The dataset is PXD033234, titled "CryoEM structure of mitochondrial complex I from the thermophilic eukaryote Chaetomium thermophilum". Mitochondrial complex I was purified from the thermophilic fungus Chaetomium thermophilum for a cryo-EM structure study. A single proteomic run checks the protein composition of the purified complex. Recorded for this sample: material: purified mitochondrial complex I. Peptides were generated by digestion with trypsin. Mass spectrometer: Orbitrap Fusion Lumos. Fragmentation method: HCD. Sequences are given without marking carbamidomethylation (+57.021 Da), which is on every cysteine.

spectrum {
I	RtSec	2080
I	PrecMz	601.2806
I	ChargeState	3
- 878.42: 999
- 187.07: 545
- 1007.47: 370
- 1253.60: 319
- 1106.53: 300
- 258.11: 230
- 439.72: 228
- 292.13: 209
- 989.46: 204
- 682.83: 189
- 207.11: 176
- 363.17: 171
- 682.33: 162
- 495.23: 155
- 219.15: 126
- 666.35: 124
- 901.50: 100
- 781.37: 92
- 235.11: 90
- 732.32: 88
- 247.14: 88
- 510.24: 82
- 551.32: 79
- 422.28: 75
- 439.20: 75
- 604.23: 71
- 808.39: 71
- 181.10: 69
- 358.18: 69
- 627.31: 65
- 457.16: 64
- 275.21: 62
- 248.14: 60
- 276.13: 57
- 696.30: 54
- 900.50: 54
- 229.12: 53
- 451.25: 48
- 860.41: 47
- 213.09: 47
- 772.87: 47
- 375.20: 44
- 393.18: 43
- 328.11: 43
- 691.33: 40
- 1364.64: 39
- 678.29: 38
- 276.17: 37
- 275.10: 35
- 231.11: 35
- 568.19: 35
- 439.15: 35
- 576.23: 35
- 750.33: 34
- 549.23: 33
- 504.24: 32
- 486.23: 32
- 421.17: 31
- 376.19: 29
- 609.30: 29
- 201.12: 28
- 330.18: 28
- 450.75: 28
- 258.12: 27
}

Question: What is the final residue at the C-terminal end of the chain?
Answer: That is lysine (K).

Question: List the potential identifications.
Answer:
#1 GEAYQFVEPDDEFKK [0.99]

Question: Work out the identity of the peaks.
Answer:
y2+	275.21
y3+	422.28
y4+	551.32
y5+	666.35
y6+	781.37
y7+	878.42
y7++	439.72
y8+	1007.47
y8++	504.24
y9+	1106.53
y10+	1253.60
y10++	627.31
y11++	691.33
y12++	772.87
y13++	808.39
b2+	187.07
b3+	258.11
b4+	421.17
b5+	549.23
b6+	696.30
y7-H2O+	860.41
y8-H2O+	989.46
y8-H2O++	495.23
y11-NH3+	1364.64
y11-H2O++	682.33
y11-NH3++	682.83
b6-H2O+	678.29
a4+	393.18
int. VE-CO	201.12
int. AY-CO	207.11
int. PD	213.09
int. FV-CO	219.15
int. VE	229.12
int. AY	235.11
int. FV	247.14
int. QF-CO	248.14
int. QF	276.13
int. FK	276.17
int. YQ	292.13
int. PDD	328.11
int. FVE-H2O	358.18
int. AYQ	363.17
int. QFV	375.20
int. FVE	376.19
int. YQF	439.20
int. EPDD	457.16
int. AYQF	510.24
int. PDDEF	604.23
int. PDDEFK	732.32